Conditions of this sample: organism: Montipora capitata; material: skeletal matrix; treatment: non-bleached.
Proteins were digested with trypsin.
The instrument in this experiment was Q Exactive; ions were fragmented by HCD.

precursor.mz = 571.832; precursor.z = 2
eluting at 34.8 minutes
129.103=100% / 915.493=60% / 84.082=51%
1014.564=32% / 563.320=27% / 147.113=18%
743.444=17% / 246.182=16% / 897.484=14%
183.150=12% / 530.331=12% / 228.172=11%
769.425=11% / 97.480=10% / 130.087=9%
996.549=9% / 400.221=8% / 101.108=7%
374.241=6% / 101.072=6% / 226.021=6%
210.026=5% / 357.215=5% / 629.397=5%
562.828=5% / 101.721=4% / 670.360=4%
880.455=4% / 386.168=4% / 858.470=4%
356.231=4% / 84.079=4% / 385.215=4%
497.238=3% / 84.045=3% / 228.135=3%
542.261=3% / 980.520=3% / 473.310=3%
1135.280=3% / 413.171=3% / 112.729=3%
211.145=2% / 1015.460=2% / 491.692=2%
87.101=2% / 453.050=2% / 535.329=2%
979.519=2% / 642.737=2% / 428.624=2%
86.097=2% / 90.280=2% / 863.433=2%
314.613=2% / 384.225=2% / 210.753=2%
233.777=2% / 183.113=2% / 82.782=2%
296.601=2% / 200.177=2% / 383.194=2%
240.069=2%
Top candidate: KVGDNVGVQVK
ID confidence: 99%
Modifications: none
Calculated mass: 1141.6455 Da
Share of listed intensity explained: 84%
Bonds covered: 10 of 10
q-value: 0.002
Neutral mass: 1141.649 Da
Termini: one end was not made by the enzyme
Stretches of unproven order: none
Explained peaks:
129.103=100% [y1-H2O] / 915.493=60% [y9] / 84.082=51% [imm. K-NH3]
1014.564=32% [y10] / 563.320=27% [p-NH3++] / 147.113=18% [y1]
743.444=17% [y7] / 246.182=16% [y2] / 897.484=14% [b9]
183.150=12% [unknown] / 530.331=12% [y5] / 228.172=11% [b2]
769.425=11% [b8] / 97.480=10% [unknown] / 130.087=9% [y1-NH3]
996.549=9% [b10] / 400.221=8% [b4] / 101.108=7% [a1]
374.241=6% [y3] / 101.072=6% [imm. Q] / 226.021=6% [unknown]
210.026=5% [unknown] / 357.215=5% [y3-NH3] / 629.397=5% [y6]
562.828=5% [p-H2O++] / 101.721=4% [unknown] / 670.360=4% [b7]
880.455=4% [b9-NH3] / 386.168=4% [int VGDN] / 858.470=4% [y8]
356.231=4% [y3-H2O] / 84.079=4% [unknown] / 385.215=4% [b8++]
497.238=3% [b5-NH3] / 84.045=3% [imm. Q-NH3] / 228.135=3% [int VQ]
542.261=3% [unknown] / 980.520=3% [unknown] / 473.310=3% [y4]
1135.280=3% [unknown] / 413.171=3% [unknown] / 112.729=3% [unknown]
211.145=2% [b2-NH3] / 1015.460=2% [unknown] / 491.692=2% [unknown]
87.101=2% [unknown] / 453.050=2% [unknown] / 535.329=2% [unknown]
979.519=2% [b10-NH3] / 642.737=2% [unknown] / 428.624=2% [unknown]
86.097=2% [unknown] / 90.280=2% [unknown] / 863.433=2% [unknown]
314.613=2% [unknown] / 384.225=2% [int VGVQ] / 210.753=2% [unknown]
233.777=2% [unknown] / 183.113=2% [unknown] / 82.782=2% [unknown]
296.601=2% [unknown] / 200.177=2% [a2] / 383.194=2% [b4-NH3]
240.069=2% [unknown]